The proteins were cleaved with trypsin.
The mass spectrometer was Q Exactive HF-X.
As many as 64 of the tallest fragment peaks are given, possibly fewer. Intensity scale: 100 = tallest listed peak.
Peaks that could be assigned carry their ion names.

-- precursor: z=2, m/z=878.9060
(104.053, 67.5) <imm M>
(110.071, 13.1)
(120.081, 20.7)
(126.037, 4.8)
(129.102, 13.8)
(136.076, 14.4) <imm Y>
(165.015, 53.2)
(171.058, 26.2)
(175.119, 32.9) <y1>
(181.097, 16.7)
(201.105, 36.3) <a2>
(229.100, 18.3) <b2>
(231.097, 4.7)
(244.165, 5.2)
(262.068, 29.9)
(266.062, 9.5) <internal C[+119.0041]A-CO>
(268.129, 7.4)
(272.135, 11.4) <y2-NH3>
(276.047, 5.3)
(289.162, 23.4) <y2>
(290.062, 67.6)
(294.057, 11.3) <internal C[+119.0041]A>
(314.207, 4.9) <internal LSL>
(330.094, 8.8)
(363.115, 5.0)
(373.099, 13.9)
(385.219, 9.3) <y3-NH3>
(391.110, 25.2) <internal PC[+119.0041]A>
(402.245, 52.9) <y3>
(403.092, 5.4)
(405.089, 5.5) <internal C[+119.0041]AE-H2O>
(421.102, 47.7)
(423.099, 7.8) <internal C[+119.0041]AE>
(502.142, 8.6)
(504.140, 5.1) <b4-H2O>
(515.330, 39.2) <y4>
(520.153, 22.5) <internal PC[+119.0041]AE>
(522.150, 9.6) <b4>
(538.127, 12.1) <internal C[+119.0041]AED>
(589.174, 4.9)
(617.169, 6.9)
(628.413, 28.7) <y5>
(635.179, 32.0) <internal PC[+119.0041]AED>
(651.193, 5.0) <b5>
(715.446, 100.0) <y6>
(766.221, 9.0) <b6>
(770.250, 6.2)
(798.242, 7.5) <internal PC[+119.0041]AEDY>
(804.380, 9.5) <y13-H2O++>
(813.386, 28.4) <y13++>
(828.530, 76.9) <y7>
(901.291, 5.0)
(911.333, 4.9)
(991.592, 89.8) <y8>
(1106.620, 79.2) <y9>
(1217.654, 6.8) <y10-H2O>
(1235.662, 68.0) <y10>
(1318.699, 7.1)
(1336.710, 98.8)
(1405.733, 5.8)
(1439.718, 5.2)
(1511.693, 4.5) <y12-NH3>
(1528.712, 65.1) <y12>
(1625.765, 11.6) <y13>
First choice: MPC[+119.0041]AEDYLSLILNR
How sure: 0.90
Modified residues: cysteinylation on C3; Monoisotopic mass: 1755.7994 Da; Mass error: -1.1 ppm; Backbone bonds with an ion: 12 of 13; Order taken from the database: C3-A4